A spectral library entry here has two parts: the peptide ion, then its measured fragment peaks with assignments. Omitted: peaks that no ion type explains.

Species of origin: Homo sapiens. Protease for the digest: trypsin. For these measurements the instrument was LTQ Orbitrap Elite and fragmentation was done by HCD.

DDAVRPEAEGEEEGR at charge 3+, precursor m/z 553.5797
-----
Peak: 158.0927, Intensity: 18 "y1-NH3"
Peak: 175.1171, Intensity: 15 "y1"
Peak: 203.0661, Intensity: 47 "a2"
Peak: 231.0616, Intensity: 76 "b2"
Peak: 232.1412, Intensity: 37 "y2"
Peak: 302.1000, Intensity: 15 "b3"
Peak: 361.1814, Intensity: 45 "y3"
Peak: 490.2234, Intensity: 47 "y4"
Peak: 557.2607, Intensity: 22 "b5"
Peak: 629.7830, Intensity: 45 "y11(2+)"
Peak: 670.8182, Intensity: 21 "y12-NH3(2+)"
Peak: 676.2896, Intensity: 72 "y6"
Peak: 679.3221, Intensity: 52 "y12(2+)"
Peak: 714.8373, Intensity: 100 "y13(2+)"
-----
Confidence in the match: 0.99

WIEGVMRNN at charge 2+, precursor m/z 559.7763
-----
Peak: 159.0914, Intensity: 45 "W immonium"
Peak: 272.1757, Intensity: 90 "a2"
Peak: 300.1713, Intensity: 11 "b2"
Peak: 386.1759, Intensity: 4 "y3-NH3"
Peak: 403.2058, Intensity: 2 "y3"
Peak: 517.2120, Intensity: 3 "y4-NH3"
Peak: 534.2450, Intensity: 12 "y4"
Peak: 633.3169, Intensity: 5 "y5"
Peak: 673.3113, Intensity: 12 "y6-NH3"
Peak: 690.3349, Intensity: 42 "y6"
Peak: 801.3680, Intensity: 14 "y7-H2O"
Peak: 802.3524, Intensity: 28 "y7-NH3"
Peak: 819.3766, Intensity: 100 "y7"
Peak: 915.4348, Intensity: 8 "y8-NH3"
Peak: 932.4590, Intensity: 27 "y8"
-----
Confidence in the match: 0.99

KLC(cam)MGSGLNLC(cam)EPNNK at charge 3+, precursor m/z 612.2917
-----
Peak: 129.1021, Intensity: 24 "y1-H2O"
Peak: 130.0852, Intensity: 3 "y1-NH3"
Peak: 133.0426, Intensity: 15 "C(cam) immonium"
Peak: 143.1178, Intensity: 3 "int GL-CO"
Peak: 147.1118, Intensity: 8 "y1"
Peak: 171.1124, Intensity: 4 "int GL"
Peak: 200.1387, Intensity: 13 "int LN-CO"
Peak: 212.1020, Intensity: 10 "int PN"
Peak: 228.1341, Intensity: 8 "int LN"
Peak: 236.6291, Intensity: 6 "y4(2+)"
Peak: 244.1292, Intensity: 4 "y2-NH3"
Peak: 261.1548, Intensity: 14 "y2"
Peak: 274.1209, Intensity: 7 "int LC(cam)"
Peak: 326.1448, Intensity: 9 "int PNN"
Peak: 349.0977, Intensity: 3 "int C(cam)MG"
Peak: 358.1696, Intensity: 5 "y3-NH3"
Peak: 358.6623, Intensity: 5 "b7-H2O(2+)"
Peak: 375.1976, Intensity: 9 "y3"
Peak: 402.2130, Intensity: 8 "b3"
Peak: 454.2403, Intensity: 4 "y4-H2O"
Peak: 455.2242, Intensity: 16 "y4-NH3"
Peak: 472.2505, Intensity: 100 "y4"
Peak: 533.2527, Intensity: 8 "b4"
Peak: 537.7731, Intensity: 5 "b10(2+)"
Peak: 583.2823, Intensity: 24 "y5-H2O"
Peak: 590.2803, Intensity: 3 "b5"
Peak: 601.2908, Intensity: 24 "y5"
Peak: 659.3049, Intensity: 5 "b6-H2O"
Peak: 677.3040, Intensity: 6 "b6"
Peak: 706.3333, Intensity: 5 "a7"
Peak: 716.3165, Intensity: 6 "b7-H2O"
Peak: 734.3318, Intensity: 59 "b7"
Peak: 744.2969, Intensity: 8 "y6-NH3"
Peak: 761.3222, Intensity: 56 "y6"
Peak: 819.4196, Intensity: 11 "a8"
Peak: 829.4087, Intensity: 3 "b8-H2O"
Peak: 847.4143, Intensity: 33 "b8"
Peak: 874.4118, Intensity: 15 "y7"
Peak: 943.4472, Intensity: 4 "b9-H2O"
Peak: 944.4332, Intensity: 10 "b9-NH3"
Peak: 961.4639, Intensity: 35 "b9"
Peak: 971.4213, Intensity: 4 "y8-NH3"
Peak: 988.4490, Intensity: 10 "y8"
Peak: 1057.5089, Intensity: 3 "b10-NH3"
Peak: 1074.5332, Intensity: 6 "b10"
-----
Confidence in the match: 0.99

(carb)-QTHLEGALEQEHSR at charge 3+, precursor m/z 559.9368
-----
Peak: 129.0654, Intensity: 13 "int GA"
Peak: 144.0765, Intensity: 11 "a1"
Peak: 172.0713, Intensity: 24 "b1"
Peak: 175.1185, Intensity: 21 "y1"
Peak: 200.1085, Intensity: 19 "y3(2+)"
Peak: 215.1387, Intensity: 14 "int LE-CO"
Peak: 223.1549, Intensity: 9 "int HL-CO"
Peak: 239.1135, Intensity: 20 "int TH"
Peak: 240.0969, Intensity: 9 "int EQ-H2O"
Peak: 242.1500, Intensity: 11 "int GAL"
Peak: 243.1339, Intensity: 11 "int LE"
Peak: 251.1497, Intensity: 12 "int HL"
Peak: 258.1084, Intensity: 11 "int EQ"
Peak: 319.6542, Intensity: 11 "y5-H2O(2+)"
Peak: 320.1471, Intensity: 25 "y5-NH3(2+)"
Peak: 352.1972, Intensity: 11 "int THL"
Peak: 371.1913, Intensity: 8 "int LEQ"
Peak: 382.1826, Intensity: 14 "a3"
Peak: 384.1745, Intensity: 22 "y6-H2O(2+)"
Peak: 399.2101, Intensity: 66 "y3"
Peak: 410.1774, Intensity: 28 "b3"
Peak: 449.7204, Intensity: 11 "y7(2+)"
Peak: 469.2314, Intensity: 22 "y12(3+)"
Peak: 506.2363, Intensity: 9 "b4-NH3"
Peak: 510.2421, Intensity: 8 "y4-H2O"
Peak: 513.7504, Intensity: 11 "y9(2+)"
Peak: 523.2624, Intensity: 24 "b4"
Peak: 528.2515, Intensity: 82 "y4"
Peak: 569.2686, Intensity: 8 "y10-H2O(2+)"
Peak: 578.2722, Intensity: 10 "y10(2+)"
Peak: 634.8177, Intensity: 13 "y11(2+)"
Peak: 638.3012, Intensity: 12 "y5-H2O"
Peak: 639.2867, Intensity: 37 "y5-NH3"
Peak: 652.3005, Intensity: 18 "b5"
Peak: 656.3098, Intensity: 100 "y5"
Peak: 692.3040, Intensity: 22 "b6-NH3"
Peak: 703.3463, Intensity: 13 "y12(2+)"
Peak: 709.3253, Intensity: 57 "b6"
Peak: 752.3666, Intensity: 14 "a7"
Peak: 763.3398, Intensity: 29 "b7-NH3"
Peak: 767.3416, Intensity: 25 "y6-H2O"
Peak: 768.3237, Intensity: 21 "y6-NH3"
Peak: 780.3629, Intensity: 80 "b7"
Peak: 785.3518, Intensity: 86 "y6"
Peak: 876.4235, Intensity: 7 "b8-NH3"
Peak: 893.4478, Intensity: 19 "b8"
Peak: 898.4360, Intensity: 22 "y7"
Peak: 1022.4932, Intensity: 7 "b9"
Peak: 1026.4943, Intensity: 23 "y9"
Peak: 1268.6320, Intensity: 10 "y11"
-----
Confidence in the match: 0.85

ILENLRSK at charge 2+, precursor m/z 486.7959
-----
Peak: 129.1019, Intensity: 6 "y1-H2O"
Peak: 130.0859, Intensity: 2 "y1-NH3"
Peak: 147.1125, Intensity: 3 "y1"
Peak: 199.1805, Intensity: 51 "a2"
Peak: 215.1389, Intensity: 4 "int LE-CO"
Peak: 227.1754, Intensity: 17 "b2"
Peak: 234.1448, Intensity: 2 "y2"
Peak: 243.1340, Intensity: 5 "int LE"
Peak: 244.0916, Intensity: 1 "int EN"
Peak: 356.2175, Intensity: 1 "b3"
Peak: 357.1749, Intensity: 1 "int LEN"
Peak: 364.7050, Intensity: 4 "y6-H2O(2+)"
Peak: 373.2199, Intensity: 1 "y3-NH3"
Peak: 373.7122, Intensity: 5 "y6(2+)"
Peak: 390.2447, Intensity: 4 "y3"
Peak: 430.2532, Intensity: 25 "y7(2+)"
Peak: 503.3299, Intensity: 6 "y4"
Peak: 513.2745, Intensity: 2 "int ENLR"
Peak: 600.3418, Intensity: 4 "y5-NH3"
Peak: 617.3718, Intensity: 27 "y5"
Peak: 728.4050, Intensity: 8 "y6-H2O"
Peak: 729.3918, Intensity: 12 "y6-NH3"
Peak: 739.4442, Intensity: 1 "b6"
Peak: 746.4148, Intensity: 100 "y6"
Peak: 842.4763, Intensity: 4 "y7-NH3"
Peak: 859.4979, Intensity: 49 "y7"
-----
Confidence in the match: 0.99